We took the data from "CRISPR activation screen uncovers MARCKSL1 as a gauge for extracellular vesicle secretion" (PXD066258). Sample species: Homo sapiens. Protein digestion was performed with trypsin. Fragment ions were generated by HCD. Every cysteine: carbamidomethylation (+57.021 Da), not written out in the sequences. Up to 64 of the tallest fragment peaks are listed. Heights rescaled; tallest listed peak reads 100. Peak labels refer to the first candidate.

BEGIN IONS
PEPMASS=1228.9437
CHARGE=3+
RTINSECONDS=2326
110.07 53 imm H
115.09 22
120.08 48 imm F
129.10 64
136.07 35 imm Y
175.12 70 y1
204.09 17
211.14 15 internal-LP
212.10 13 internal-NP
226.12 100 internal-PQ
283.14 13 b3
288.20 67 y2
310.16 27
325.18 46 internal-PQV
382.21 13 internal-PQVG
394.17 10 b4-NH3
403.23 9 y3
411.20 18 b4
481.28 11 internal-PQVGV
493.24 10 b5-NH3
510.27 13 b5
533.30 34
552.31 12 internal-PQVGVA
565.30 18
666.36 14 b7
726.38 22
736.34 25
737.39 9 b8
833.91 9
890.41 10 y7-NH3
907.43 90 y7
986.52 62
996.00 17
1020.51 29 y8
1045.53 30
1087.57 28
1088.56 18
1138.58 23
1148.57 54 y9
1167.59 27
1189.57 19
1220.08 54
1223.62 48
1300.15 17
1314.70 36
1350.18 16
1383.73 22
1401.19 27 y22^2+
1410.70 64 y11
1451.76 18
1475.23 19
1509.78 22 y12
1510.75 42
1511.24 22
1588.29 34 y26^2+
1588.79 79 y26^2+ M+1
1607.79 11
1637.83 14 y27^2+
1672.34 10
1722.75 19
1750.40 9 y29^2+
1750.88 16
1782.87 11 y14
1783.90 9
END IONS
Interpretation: ANPQVGVAFPHIKHNYECLVYVQLPFMEDLR
Confidence in the match: 99%
Other candidates: none close
PTMs: only the fixed ones
Molecular formula: C169H254N44O45S2
Error: -7.8 ppm
Backbone bonds with an ion: 16 of 30
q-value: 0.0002
Species: Homo sapiens
Measured neutral mass: 3683.809 Da
Residues whose order the peaks leave open: A1-N2, G6-V7, P10-E17, C18-L19, Y21-V22, P25-E28